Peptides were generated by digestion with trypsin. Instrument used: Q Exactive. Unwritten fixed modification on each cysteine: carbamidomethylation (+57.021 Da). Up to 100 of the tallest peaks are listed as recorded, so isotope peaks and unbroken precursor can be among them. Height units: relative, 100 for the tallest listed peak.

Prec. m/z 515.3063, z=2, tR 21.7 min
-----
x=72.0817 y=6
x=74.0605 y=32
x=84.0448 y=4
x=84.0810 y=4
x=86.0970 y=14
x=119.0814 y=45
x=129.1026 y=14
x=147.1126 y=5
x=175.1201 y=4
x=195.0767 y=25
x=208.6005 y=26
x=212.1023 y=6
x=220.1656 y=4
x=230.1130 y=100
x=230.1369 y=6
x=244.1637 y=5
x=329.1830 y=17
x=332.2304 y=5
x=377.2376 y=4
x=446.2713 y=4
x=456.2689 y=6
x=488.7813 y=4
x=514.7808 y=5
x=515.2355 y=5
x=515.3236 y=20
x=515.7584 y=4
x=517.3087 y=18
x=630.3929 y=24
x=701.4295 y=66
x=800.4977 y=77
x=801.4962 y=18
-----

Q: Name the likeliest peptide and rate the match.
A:
1. TQVALANGKK [very high, 99%]

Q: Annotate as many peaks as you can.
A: 230.1130 = b2, 800.4977 = y8, 701.4295 = y7, 74.0605 = a1, 630.3929 = y6, 801.4962 = y8 M+1, 517.3087 = y5, 329.1830 = b3, 129.1026 = y1-H2O, 86.0970 = immonium L/I, 72.0817 = immonium V, 212.1023 = b2-H2O, 456.2689 = y9-NH3++, 332.2304 = y3, 147.1126 = y1, 84.0448 = immonium Q-NH3, 446.2713 = y4, 84.0810 = immonium K-NH3

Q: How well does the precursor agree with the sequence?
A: The calculated m/z equals 515.3062; accordingly, the error equals +0.2 ppm.

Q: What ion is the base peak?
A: m/z 230.1130 = b2; the first 2 residues (TQ), charge 1+.